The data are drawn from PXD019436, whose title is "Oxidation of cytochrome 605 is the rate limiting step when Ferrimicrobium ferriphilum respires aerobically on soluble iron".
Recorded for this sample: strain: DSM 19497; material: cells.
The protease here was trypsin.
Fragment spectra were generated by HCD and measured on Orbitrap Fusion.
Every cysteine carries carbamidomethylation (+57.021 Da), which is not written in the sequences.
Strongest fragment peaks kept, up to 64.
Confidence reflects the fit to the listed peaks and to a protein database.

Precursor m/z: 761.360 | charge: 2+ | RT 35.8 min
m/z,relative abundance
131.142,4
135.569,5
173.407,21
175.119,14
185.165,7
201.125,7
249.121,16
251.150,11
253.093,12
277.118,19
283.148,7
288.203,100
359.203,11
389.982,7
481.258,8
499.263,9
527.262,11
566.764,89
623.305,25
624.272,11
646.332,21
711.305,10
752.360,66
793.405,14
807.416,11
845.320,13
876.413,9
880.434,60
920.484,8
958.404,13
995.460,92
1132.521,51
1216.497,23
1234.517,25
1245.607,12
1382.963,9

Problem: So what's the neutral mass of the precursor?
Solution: (m/z − 1.00728) × 2 = 1520.705 Da.

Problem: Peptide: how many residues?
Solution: 12 residues.

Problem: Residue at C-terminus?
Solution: R = arginine.

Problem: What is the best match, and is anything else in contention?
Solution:
- EFLHDSFGWDIR (prob. 0.99)

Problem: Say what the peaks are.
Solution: y1 (175.12), y2 (288.20), y5 (646.33), y6 (793.41), y7 (880.43), y8 (995.46), y9 (1132.52), y9++ (566.76), y10 (1245.61), y10++ (623.31), b2 (277.12), b4 (527.26), b10 (1234.52), b6-H2O (711.31), b10-H2O (1216.50), a2 (249.12), a4 (499.26), precursor-H2O++ (752.36), internal-LH (251.15), internal-HD (253.09)

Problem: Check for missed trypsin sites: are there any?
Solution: Zero missed sites.